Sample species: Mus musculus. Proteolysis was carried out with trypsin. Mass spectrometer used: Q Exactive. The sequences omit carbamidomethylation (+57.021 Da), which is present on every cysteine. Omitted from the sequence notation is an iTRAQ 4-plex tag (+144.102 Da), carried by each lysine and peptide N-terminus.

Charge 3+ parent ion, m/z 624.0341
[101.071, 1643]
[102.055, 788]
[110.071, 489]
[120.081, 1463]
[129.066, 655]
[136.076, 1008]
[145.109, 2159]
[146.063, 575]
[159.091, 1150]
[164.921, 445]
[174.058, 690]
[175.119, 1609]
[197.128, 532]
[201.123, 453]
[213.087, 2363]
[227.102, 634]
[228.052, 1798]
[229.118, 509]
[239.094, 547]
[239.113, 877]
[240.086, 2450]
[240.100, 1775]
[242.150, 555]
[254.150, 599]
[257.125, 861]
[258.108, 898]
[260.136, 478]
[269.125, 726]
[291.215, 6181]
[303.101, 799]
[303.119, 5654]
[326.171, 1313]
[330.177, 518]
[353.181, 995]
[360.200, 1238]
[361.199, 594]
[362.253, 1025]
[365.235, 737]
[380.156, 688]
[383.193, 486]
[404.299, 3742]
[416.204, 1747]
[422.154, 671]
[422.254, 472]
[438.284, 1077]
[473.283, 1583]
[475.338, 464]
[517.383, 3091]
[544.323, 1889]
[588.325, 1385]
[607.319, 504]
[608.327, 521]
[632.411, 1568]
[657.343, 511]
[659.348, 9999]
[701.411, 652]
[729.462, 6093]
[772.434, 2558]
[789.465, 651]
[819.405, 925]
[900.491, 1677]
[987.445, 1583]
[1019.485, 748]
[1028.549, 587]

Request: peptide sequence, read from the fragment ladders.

Precursor neutral mass is 1869.080 Da (m/z 624.0341, charge state 3+).

Reading from the C-terminal end, the y series starts at water plus a proton (19.018):
y1 291.215: +272.197 = K(+144.10)
y2 404.299: +113.084 = L/I
y3 517.383: +113.084 = L/I
y4 632.411: +115.028 = D
y5 729.462: +97.051 = P
From: last y ion; to: whole peptide (MH+); difference: 1140.63 = an unassigned stretch

In the b series, reading runs from the N-terminus and begins at a proton (1.007):
b2 360.200: +359.193 = possibly N + T, or Q + S, after taking off the terminal +144.10 (order not shown)
b3 473.283: +113.083 = L/I
b4 544.323: +71.040 = A
b5 659.348: +115.025 = D
b6 772.434: +113.086 = L/I
b7 900.491: +128.057 = Q
b8 1028.549: +128.058 = Q

The complement of y 729.462 lies 113.08 from b 1028.549: L/I

The steps fix (359.193 Da)LADLQQLPDLLK, where a mass stands for residues that they leave open. L = Leu or Ile.

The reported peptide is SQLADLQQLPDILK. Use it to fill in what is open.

359.193 Da is [+144.1021]-SQ, whose residues add up to 359.193.
Calculated mass 1869.081 Da; observed 1869.080 Da.

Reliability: 99%
Annotated peaks: 101.071 = immonium Q; 145.109 = tag ion; 201.123 = int. DL-CO; 213.087 = int. PD; 229.118 = int. DL; 242.150 = int. QL; 257.125 = int. QQ; 291.215 = y1; 326.171 = int. LPD; 360.200 = b2; 365.235 = y5 2+; 404.299 = y2; 473.283 = b3; 517.383 = y3; 544.323 = b4; 632.411 = y4; 659.348 = b5; 729.462 = y5; 772.434 = b6; 900.491 = b7; 1028.549 = b8